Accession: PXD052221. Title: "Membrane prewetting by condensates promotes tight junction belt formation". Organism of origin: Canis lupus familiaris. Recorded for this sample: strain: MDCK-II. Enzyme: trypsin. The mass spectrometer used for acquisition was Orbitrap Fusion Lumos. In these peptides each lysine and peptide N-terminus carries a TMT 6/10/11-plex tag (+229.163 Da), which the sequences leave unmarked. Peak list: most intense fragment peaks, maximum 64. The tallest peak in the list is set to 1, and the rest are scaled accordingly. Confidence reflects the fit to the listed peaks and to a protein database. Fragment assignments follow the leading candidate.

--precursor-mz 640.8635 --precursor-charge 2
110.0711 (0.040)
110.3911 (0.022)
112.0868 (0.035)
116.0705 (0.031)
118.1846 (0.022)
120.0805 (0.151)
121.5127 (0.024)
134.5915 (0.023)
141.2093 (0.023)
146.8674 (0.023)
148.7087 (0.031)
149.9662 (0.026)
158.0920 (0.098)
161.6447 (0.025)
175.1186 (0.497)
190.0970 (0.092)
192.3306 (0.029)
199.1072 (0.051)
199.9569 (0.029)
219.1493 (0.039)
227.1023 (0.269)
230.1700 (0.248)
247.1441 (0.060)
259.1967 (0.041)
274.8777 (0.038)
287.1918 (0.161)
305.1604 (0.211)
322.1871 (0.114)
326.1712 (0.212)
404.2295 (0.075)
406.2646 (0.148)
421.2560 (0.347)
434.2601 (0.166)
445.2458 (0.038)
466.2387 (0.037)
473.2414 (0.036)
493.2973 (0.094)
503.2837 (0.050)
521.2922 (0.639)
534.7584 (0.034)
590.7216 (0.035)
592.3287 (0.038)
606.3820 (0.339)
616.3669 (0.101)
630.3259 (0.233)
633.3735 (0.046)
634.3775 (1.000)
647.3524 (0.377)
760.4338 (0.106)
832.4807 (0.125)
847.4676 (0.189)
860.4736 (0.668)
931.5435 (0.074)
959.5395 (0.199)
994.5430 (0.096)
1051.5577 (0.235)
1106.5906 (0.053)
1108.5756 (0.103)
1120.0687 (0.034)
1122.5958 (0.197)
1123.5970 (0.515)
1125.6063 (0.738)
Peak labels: 175.1186: y1; 322.1871: y2; 421.2560: y3; 647.3524: y5; 760.4338: y6; 847.4676: y7; 994.5430: y8; 287.1918: b1; 434.2601: b2; 521.2922: b3; 634.3775: b4; 860.4736: b6; 959.5395: b7; 158.0920: y1-NH3; 305.1604: y2-NH3; 404.2295: y3-NH3; 630.3259: y5-NH3; 503.2837: b3-H2O; 616.3669: b4-H2O; 259.1967: a1; 406.2646: a2; 493.2973: a3; 606.3820: a4; 832.4807: a6; 931.5435: a7; 199.1072: int(PE-CO); 219.1493: int(VF-CO); 227.1023: int(PE); 247.1441: int(VF); 326.1712: int(PEV); 445.2458: int(FSIP); 473.2414: int(PEVF); 112.0868: R-NH3 immonium; 120.0805: F immonium; 230.1700: intact tag
Top candidate: GFSIPEVFR - confident, 99%
Modifications: only the fixed ones
Monoisotopic mass: 1279.7128 Da
Observed mass: 1279.712 Da
Order taken from the database: P5-E6